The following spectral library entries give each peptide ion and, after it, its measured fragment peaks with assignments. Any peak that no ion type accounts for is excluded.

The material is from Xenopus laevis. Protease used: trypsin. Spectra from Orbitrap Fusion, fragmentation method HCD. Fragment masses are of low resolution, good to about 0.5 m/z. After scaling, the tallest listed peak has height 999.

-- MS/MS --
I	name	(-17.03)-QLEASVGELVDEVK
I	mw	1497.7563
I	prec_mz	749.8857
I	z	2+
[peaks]
129.08: 461 y1-H2O, 147.17: 461 y1, 225.17: 342 b2
326.19: 209 a3, 354.04: 839 b3, 425.25: 360 b4
490.23: 289 y4, 494.18: 394 b5-H2O or y9++, 512.12: 210 b5
589.15: 315 y5, 831.40: 290 y7, 888.40: 999 y8
889.37: 500 y8 isotope, 987.57: 367 y9, 988.69: 247 y9 isotope
1074.53: 237 y10
How sure: near certain

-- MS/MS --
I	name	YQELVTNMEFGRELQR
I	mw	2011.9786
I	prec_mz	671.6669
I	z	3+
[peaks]
136.03: 699 imm(Y), 175.04: 107 y1, 275.09: 67 b2-NH3
292.14: 261 b2, 421.11: 108 b3, 453.25: 61 y7++
518.27: 52 y8++, 534.31: 52 b4, 640.47: 83 y10++
691.03: 460 y11++, 740.52: 423 y12++, 741.26: 181 y6-NH3
796.77: 151 y13++, 852.71: 142 y14-H2O++ or y14-NH3++, 861.66: 999 y14++
925.60: 115 y15++
How sure: near certain

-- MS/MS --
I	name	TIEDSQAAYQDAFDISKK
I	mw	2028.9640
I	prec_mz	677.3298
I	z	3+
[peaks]
129.06: 256 y1-H2O, 136.04: 193 imm(Y), 187.06: 999 a2
215.13: 163 b2, 275.28: 56 y2, 362.21: 104 y3
475.36: 95 y4, 517.46: 59 y9-H2O++, 590.26: 98 y5
808.49: 71 y7, 844.37: 55 y15++, 908.55: 94 y16++
923.41: 118 y8, 1034.60: 81 y9-NH3, 1051.50: 101 y9
1052.54: 83 y9 isotope, 1214.61: 140 y10, 1215.52: 135 y10 isotope
1285.66: 105 y11
How sure: near certain

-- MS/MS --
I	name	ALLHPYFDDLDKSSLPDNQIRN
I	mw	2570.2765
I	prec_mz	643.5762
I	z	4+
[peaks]
135.99: 394 imm(Y), 157.03: 263 a2, 185.03: 453 b2
272.03: 282 y2-NH3, 289.19: 671 y2, 402.23: 999 y3
428.85: 912 y7++, 435.21: 622 b4, 513.25: 274 y4-NH3
530.26: 573 y4, 749.45: 323 b13-H2O++, 759.27: 699 y6
802.13: 385 b14++, 856.33: 576 y7, 857.33: 397 y7 isotope
1072.48: 278 b9, 1185.53: 355 b10, 1300.57: 406 b11
1301.59: 385 b11 isotope
How sure: near certain

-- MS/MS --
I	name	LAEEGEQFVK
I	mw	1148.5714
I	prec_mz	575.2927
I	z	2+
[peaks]
129.07: 416 y1-H2O, 147.09: 440 y1, 157.07: 999 a2
185.09: 824 b2, 246.23: 182 y2, 375.26: 117 y3-H2O
393.16: 170 y3, 483.39: 114 y8++, 707.36: 473 y6
708.32: 278 y6 isotope, 819.39: 103 y7-NH3, 836.40: 443 y7
947.34: 147 y8-H2O, 965.39: 644 y8, 1036.46: 456 y9
How sure: near certain

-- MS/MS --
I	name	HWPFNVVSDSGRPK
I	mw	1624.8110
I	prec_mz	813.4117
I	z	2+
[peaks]
129.09: 284 y1-H2O, 147.06: 184 y1, 159.05: 123 imm(W)
244.13: 65 y2, 296.19: 472 a2, 324.09: 772 b2
457.17: 68 y4, 544.31: 102 y5, 603.47: 66 y11++
651.82: 123 y12++, 745.10: 164 y13++, 845.46: 94 y8
1058.67: 95 y10, 1285.61: 74 y12-NH3, 1302.63: 999 y12
1303.62: 537 y12 isotope
How sure: near certain